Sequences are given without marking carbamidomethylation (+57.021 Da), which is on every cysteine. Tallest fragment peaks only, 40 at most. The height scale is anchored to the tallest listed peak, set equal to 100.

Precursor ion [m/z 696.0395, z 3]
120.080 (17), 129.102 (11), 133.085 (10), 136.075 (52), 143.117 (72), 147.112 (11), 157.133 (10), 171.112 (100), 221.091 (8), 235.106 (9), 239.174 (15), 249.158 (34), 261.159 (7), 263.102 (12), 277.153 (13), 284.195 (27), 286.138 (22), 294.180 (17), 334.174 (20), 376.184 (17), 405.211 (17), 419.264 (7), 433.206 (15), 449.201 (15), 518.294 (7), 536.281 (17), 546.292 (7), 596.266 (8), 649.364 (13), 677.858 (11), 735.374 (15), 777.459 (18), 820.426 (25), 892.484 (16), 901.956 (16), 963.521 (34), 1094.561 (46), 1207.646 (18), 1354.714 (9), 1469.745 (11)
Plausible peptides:
  VALYGIDFLMADKLNQFK (very high, 99%)
Calculated monoisotopic mass: 2085.0969 Da; Precursor error: -0.1 ppm; Share of listed intensity explained: 88%
Peak annotations: 120.08 imm. F, 129.10 y(1)-H2O, 136.08 imm. Y, 143.12 a(2), 147.11 y(1), 171.11 b(2), 221.09 internal YG, 235.11 internal DF-CO, 261.16 internal FL, 263.10 internal DF, 277.15 y(2)-NH3, 284.20 b(3), 286.14 internal GID, 294.18 y(2), 334.17 internal LYG, 376.18 internal IDF, 405.21 y(3)-NH3, 433.21 internal GIDF, 449.20 internal YGID, 536.28 y(4), 649.36 y(5), 677.86 y(11)++, 735.37 y(12)++, 777.46 y(6), 820.43 y(14)++, 892.48 y(7), 901.96 y(15)++, 963.52 y(8), 1094.56 y(9), 1207.65 y(10), 1354.71 y(11), 1469.75 y(12)

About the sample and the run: Protein digestion was performed with trypsin. Instrument used: Q Exactive HF-X.